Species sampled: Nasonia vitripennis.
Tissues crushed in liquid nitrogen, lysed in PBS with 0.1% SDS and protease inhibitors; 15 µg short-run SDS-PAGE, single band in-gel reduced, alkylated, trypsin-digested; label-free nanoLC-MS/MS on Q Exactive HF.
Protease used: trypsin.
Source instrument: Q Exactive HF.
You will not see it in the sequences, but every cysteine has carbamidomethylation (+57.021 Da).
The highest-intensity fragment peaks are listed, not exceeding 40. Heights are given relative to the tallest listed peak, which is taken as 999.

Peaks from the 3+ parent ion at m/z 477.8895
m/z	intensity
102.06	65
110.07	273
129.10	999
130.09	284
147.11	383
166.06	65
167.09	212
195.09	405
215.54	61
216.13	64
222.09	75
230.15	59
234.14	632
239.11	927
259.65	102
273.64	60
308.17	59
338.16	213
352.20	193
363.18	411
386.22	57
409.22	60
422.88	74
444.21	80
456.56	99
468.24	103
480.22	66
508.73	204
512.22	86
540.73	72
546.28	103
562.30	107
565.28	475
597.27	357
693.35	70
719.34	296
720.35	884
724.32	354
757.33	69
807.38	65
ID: THLGHEM(+15.99)M(+15.99)GMKK
Confidence: tentative
Next best: THLGHEM(+15.99)MGM(+15.99)KK, doubtful; THLGHEMM(+15.99)GM(+15.99)KK, doubtful
These differ only in where the modification sits.
Protein: Uncharacterized protein (A0A7M7TCF4)
What each peak is (top candidate):
102.06: imm(E)
110.07: imm(H)
129.10: y1-H2O
130.09: y1-NH3
147.11: y1
239.11: b2
273.64: b5^2
308.17: internal-HLG
338.16: b6^2
352.20: b3
409.22: b4
444.21: y11^3
456.56: prec-CH4SO^3
480.22: y8-CH4SO^2
508.73: y9-CH4SO^2
512.22: y8^2
540.73: y9^2
546.28: b5
565.28: y10-CH4SO^2
597.27: y10^2
757.33: y6